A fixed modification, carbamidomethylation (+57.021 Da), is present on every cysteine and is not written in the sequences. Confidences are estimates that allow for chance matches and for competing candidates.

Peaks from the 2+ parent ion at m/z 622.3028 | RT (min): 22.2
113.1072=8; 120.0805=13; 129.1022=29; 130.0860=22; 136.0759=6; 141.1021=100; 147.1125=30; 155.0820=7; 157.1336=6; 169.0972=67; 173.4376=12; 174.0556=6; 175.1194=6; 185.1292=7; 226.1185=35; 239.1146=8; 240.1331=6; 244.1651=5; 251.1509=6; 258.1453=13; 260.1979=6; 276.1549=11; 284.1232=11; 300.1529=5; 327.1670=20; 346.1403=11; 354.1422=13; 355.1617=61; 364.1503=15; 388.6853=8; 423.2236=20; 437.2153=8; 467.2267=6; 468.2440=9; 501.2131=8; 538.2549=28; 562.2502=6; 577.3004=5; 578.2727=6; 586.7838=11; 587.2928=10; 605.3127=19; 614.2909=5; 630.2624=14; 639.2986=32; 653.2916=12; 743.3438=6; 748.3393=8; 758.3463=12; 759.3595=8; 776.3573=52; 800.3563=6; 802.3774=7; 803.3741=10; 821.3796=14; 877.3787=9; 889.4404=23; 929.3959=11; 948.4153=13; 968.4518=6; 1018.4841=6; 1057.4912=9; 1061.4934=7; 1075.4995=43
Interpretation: [Delta:H(2)C(2)]-AAGEIHTDFEK 85%; other 15%
PTMs: an acetaldehyde adduct on the N-terminus
Calculated mass: 1242.5881 Da
Explained intensity: 76%
Protein: Ribosome-binding ATPase YchF (ychF, D5RB30)
Residues: 305-315
Taxon: Fusobacterium nucleatum
Order taken from the database: A1-A2
Assignments:
ion	m/z
a2	141.1021
b2	169.0972
b4	355.1617
y6	776.3573
y9	1075.4995
b3	226.1185
y5	639.2986
y1	147.1125
y1-18	129.1022
y4	538.2549
y7	889.4404
y1-17	130.0860
y3	423.2236
a4	327.1670
internal-TDF	364.1503
b8	821.3796
y2-18	258.1453
F immonium	120.0805
internal-HTD	354.1422
y6-18	758.3463
y2	276.1549
internal-TDF-18	346.1403
b6-18	587.2928
b8-18	803.3741
b5	468.2440
y9-18	1057.4912
y6^2	388.6853
internal-GEIH	437.2153
internal-HTDF	501.2131
internal-HT	239.1146
internal-IHTD	467.2267
b9	968.4518
y8	1018.4841
internal-IH	251.1509
internal-GEI	300.1529

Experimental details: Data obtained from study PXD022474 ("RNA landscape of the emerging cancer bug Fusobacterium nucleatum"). Material from Fusobacterium nucleatum subsp. nucleatum ATCC 23726 was analysed. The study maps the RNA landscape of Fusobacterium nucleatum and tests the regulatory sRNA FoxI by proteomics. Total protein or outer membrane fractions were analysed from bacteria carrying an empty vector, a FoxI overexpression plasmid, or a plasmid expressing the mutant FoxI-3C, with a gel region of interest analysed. Sample details: strain: ATCC 23726. Enzyme: trypsin. The instrument was Orbitrap Fusion, and the fragmentation method was HCD.